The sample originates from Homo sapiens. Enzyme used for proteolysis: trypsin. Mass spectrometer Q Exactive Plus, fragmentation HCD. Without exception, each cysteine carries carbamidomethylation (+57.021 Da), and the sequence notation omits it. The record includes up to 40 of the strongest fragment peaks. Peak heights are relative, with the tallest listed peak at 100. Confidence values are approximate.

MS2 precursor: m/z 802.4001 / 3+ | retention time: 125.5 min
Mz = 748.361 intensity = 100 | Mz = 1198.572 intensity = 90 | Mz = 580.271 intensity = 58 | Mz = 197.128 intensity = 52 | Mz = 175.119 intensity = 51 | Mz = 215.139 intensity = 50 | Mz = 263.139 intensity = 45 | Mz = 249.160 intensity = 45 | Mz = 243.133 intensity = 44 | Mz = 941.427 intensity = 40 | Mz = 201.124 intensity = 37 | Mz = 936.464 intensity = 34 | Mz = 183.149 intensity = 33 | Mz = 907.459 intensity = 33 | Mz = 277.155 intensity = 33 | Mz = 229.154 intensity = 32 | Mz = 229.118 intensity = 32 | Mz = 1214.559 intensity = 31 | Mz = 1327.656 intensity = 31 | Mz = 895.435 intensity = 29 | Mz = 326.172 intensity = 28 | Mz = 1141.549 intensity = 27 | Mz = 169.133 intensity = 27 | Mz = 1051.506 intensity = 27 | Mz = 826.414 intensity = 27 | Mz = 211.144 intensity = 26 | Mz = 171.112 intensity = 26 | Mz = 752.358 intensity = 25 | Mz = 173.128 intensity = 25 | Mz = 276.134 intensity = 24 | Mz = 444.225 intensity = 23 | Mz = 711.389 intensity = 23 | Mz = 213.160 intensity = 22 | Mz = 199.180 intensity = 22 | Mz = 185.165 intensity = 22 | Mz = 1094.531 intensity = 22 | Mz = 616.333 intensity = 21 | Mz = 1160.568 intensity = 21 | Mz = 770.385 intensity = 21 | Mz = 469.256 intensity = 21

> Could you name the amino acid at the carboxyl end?
R, arginine.

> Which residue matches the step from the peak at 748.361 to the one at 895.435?
A residue mass of 147.068, that of phenylalanine (F), matches the observed gap of 147.074.

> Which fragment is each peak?
748.361: b7 | 1198.572: y10 | 580.271: b5 | 175.119: y1 | 941.427: y7 | 895.435: b8 | 1141.549: y9 | 826.414: y6 | 444.225: PAFQ internal | 711.389: y5 | 1094.531: b10 | 469.256: y3

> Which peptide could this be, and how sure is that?
HVEDVPAFQALGSLN(+0.98)DLQ(+0.98)FFR 0.99

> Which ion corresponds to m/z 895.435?
The signal at m/z 895.435 corresponds to b8, namely the first 8 residues (HVEDVPAF), charge 1+.

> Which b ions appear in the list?
b5, b7, b8 and b10.

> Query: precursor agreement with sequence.
Compared with the calculated m/z (802.3973), the error amounts to +3.5 ppm.

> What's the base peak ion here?
m/z 748.361 is assigned as b7, that is, the first 7 residues (HVEDVPA), charge 1+.